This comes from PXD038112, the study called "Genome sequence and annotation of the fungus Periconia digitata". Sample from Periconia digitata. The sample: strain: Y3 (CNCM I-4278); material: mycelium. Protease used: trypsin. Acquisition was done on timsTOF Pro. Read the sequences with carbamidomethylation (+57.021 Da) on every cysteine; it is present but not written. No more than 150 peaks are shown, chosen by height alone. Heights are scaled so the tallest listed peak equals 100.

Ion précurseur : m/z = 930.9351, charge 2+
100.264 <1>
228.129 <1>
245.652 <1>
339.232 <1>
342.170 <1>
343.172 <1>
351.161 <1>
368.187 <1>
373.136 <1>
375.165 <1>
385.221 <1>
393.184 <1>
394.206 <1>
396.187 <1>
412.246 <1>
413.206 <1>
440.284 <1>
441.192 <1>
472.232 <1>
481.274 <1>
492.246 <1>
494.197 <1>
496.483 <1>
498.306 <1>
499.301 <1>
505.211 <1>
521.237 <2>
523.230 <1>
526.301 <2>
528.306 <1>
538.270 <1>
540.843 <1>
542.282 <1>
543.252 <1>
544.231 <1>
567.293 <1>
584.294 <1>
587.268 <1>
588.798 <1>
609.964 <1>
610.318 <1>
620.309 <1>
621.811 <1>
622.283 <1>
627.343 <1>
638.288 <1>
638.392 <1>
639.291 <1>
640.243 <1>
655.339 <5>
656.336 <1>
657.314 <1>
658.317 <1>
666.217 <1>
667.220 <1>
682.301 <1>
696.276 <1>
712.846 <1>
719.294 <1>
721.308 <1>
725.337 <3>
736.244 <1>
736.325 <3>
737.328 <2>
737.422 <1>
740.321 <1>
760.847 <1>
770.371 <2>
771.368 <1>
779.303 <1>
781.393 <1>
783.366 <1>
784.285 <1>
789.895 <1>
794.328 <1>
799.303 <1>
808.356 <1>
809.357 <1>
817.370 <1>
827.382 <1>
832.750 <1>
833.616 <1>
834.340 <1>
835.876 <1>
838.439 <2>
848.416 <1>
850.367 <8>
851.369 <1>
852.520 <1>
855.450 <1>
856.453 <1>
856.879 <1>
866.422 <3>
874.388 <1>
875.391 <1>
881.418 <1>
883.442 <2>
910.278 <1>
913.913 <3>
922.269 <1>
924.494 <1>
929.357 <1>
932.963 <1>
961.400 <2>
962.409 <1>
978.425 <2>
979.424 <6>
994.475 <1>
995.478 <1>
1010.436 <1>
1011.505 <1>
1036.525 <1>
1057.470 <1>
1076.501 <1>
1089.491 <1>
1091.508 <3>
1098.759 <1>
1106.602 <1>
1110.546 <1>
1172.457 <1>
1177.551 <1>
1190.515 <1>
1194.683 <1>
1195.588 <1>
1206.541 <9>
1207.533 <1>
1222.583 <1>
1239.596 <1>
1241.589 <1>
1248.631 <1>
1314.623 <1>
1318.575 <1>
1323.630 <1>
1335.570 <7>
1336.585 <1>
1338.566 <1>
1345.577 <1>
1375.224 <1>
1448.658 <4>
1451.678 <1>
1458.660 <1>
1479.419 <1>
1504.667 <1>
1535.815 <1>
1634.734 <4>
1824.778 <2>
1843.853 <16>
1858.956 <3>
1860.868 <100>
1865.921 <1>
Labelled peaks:
| m/z | ion |
|---|---|
| 228.129 | b2 |
| 342.170 | b3 |
| 343.172 | b3 iso1 |
| 375.165 | y3-H2O |
| 393.184 | y3 |
| 396.187 | b4-NH3 |
| 413.206 | b4 |
| 521.237 | y4 |
| 526.301 | b5 |
| 622.283 | y5 |
| 627.343 | a6 |
| 655.339 | b6 |
| 719.294 | y6-NH3 |
| 736.325 | y6 |
| 737.328 | y6 iso1 |
| 770.371 | b7 |
| 771.368 | b7 iso1 |
| 808.356 | y14-H2O^2+ |
| 817.370 | y14^2+ |
| 850.367 | y7 |
| 851.369 | y7 iso1 |
| 855.450 | a8 |
| 856.453 | a8 iso1 |
| 866.422 | b8-NH3 |
| 874.388 | y15^2+ |
| 883.442 | b8 |
| 961.400 | y8-NH3 |
| 962.409 | y8-NH3 iso1 |
| 978.425 | y8 |
| 994.475 | b9-NH3 |
| 995.478 | b9-NH3 iso1 |
| 1011.505 | b9 |
| 1091.508 | y9 |
| 1206.541 | y10 |
| 1239.596 | b11 |
| 1335.570 | y11 |
| 1336.585 | y11 iso1 |
| 1448.658 | y12 |
| 1451.678 | b13-NH3 |
| 1860.868 | p |
First choice: INNALEDLQNNTQDMK [near certain, 99%]
Elemental formula: C75H125N23O30S | Precursor mass error: -6.8 ppm | Matched intensity: 65% | Bond coverage: 13 of 15 | Source protein: 40S ribosomal protein S7 (PDIGIT_LOCUS3945, A0A9W4U8S5) | Location: 66-81 | Stretches of unproven order: D14-K16